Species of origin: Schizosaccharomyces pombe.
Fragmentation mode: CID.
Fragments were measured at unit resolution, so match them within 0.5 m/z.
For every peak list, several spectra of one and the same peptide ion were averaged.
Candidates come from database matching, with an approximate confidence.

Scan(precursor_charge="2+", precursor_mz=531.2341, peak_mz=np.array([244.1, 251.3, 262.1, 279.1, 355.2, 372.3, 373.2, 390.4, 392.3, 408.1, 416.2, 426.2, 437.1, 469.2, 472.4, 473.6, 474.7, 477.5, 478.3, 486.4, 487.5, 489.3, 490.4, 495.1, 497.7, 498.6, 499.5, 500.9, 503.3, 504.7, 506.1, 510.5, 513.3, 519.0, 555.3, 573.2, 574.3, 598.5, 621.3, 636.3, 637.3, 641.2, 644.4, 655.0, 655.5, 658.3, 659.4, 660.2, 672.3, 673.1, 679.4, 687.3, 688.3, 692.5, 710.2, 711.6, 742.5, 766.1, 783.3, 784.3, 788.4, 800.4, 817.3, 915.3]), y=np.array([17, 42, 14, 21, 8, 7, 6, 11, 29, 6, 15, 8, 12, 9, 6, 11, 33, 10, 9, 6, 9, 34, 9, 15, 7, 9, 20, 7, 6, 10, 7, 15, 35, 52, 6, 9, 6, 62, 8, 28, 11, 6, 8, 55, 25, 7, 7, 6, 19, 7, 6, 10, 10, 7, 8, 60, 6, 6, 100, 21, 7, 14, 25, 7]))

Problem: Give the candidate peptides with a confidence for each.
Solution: DYFM(+15.99)VQDK
Probability: 99%

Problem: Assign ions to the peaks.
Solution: 262.1 y2; 489.3 y4; 636.3 y5; 783.3 y6; 392.3 y6(2+); 279.1 b2; 426.2 b3; 573.2 b4; 672.3 b5; 800.4 b6; 915.3 b7; 244.1 y2-18; 408.1 b3-18; 555.3 b4-18; 251.3 a2; 490.4 y4+i; 637.3 y5+i; 784.3 y6+i

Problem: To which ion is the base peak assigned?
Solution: m/z 783.3 = y6; the last 6 residues (FMVQDK), charge 1+.

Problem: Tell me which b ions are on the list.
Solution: b2, b3, b4, b5, b6 and b7.

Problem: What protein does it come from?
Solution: V-type proton ATPase subunit C (vma5, Q9HDW6), residues 94 to 101.